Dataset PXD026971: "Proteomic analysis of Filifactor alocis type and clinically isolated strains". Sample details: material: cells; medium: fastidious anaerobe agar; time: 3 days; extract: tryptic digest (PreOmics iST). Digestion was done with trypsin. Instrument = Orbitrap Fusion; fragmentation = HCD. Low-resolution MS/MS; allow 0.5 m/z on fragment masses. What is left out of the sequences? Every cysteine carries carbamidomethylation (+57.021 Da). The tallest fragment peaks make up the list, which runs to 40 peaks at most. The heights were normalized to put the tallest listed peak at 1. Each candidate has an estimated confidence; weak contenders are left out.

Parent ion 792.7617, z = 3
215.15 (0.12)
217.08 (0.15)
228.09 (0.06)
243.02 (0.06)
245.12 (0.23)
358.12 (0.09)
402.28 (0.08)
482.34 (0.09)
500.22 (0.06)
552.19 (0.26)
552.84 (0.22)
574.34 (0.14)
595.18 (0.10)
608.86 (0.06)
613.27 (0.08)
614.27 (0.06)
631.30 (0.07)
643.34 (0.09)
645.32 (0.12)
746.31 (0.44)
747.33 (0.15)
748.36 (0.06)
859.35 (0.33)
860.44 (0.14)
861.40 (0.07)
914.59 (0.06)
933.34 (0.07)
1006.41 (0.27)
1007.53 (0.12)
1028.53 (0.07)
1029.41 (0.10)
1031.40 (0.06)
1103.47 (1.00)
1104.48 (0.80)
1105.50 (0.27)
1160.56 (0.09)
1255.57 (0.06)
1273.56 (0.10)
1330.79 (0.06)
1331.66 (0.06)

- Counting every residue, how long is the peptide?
  23 residues long.

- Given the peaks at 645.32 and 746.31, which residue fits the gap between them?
  Peak-to-peak difference 100.99; matches threonine (T), residue mass 101.05.

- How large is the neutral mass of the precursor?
  2375.263 Da. Working: subtract the proton mass 1.00728 from the m/z, then multiply by 3.

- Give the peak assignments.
  * 402.28 = y4
* 574.34 = y6 +TA
* 645.32 = y7 +A
* 746.31 = y8 +T
* 859.35 = y9 +I
* 1006.41 = y10 +F
* 1103.47 = y11 +P
* 552.19 = y11++
* 608.86 = y12++ +L
* 1330.79 = y13 +N
* 243.02 = b2 +EL
* 631.30 = b6
* 933.34 = b9 +STN
* 1160.56 = b11 +IN
* 1273.56 = b12 +L
* 500.22 = b5-H2O
* 613.27 = b6-H2O
* 1028.53 = b10-H2O
* 1255.57 = b12-H2O
* 215.15 = a2
* 1029.41 = b10-NH3 or b20-H2O++
* 747.33 = y8 M+1
* 860.44 = y9 M+1
* 1007.53 = y10 M+1
* 1104.48 = y11 M+1
* 1331.66 = y13 M+1

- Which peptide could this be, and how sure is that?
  {"ELSSTLSTNINLPFITATATGPK": "very strong, 99%"}

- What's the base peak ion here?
  At m/z 1103.47 the ion is y11, which denotes the last 11 residues (PFITATATGPK), charge 1+.

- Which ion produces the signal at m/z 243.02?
  The identity of the m/z 243.02 peak is b2: the first 2 residues (EL), charge 1+.

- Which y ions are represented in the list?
  y4, y6, y7, y8, y9, y10, y11, y12 and y13.

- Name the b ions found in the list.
  b2, b6, b9, b11 and b12.